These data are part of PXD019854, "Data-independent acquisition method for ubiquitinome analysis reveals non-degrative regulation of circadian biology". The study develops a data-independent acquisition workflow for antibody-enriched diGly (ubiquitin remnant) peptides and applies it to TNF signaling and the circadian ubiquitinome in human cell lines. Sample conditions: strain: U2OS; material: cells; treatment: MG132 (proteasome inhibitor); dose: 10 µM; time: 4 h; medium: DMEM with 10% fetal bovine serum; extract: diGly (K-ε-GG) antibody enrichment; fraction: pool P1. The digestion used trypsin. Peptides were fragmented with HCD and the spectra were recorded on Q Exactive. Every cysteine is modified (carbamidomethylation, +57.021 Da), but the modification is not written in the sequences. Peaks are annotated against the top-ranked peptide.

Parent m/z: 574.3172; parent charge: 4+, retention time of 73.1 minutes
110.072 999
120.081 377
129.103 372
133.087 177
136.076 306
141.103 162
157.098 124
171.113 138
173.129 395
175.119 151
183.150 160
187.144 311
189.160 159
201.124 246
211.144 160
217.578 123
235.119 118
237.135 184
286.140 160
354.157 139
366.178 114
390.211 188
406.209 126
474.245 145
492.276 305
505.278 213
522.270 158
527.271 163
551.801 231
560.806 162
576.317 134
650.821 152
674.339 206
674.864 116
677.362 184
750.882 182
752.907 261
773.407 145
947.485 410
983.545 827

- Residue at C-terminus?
  R, arginine.

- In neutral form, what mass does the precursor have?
  Result 2293.240 Da; calc: (m/z − 1.00728) × 4.

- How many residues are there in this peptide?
  The peptide has 19 residues.

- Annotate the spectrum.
  * 175.12 = y1
* 390.21 = y3
* 527.27 = y4
* 674.34 = y5
* 773.41 = y6
* 983.55 = y8
* 492.28 = y8 2+
* 560.81 = y9 2+
* 674.86 = y11 2+
* 752.91 = y13 2+
* 406.21 = b2
* 505.28 = b3
* 576.32 = b4
* 677.36 = b5
* 551.80 = y9-H2O 2+
* 129.10 = int GV-CO
* 157.10 = int GV
* 171.11 = int VA
* 183.15 = int PL-CO
* 211.14 = int PL
* 235.12 = int HP
* 237.14 = int VH
* 286.14 = int GVE
* 366.18 = int EVH
* 110.07 = imm(H)
* 120.08 = imm(F)
* 136.08 = imm(Y)

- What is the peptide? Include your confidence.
  K[GG]YVATLGVEVHPLVFHTNR (almost certain, 99%)

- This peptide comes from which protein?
  GTP-binding nuclear protein Ran (RAN, P62826), residues 38 to 56.

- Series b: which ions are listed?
  b2, b3, b4 and b5.

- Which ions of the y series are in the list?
  y1, y3, y4, y5, y6, y8, y9, y11 and y13.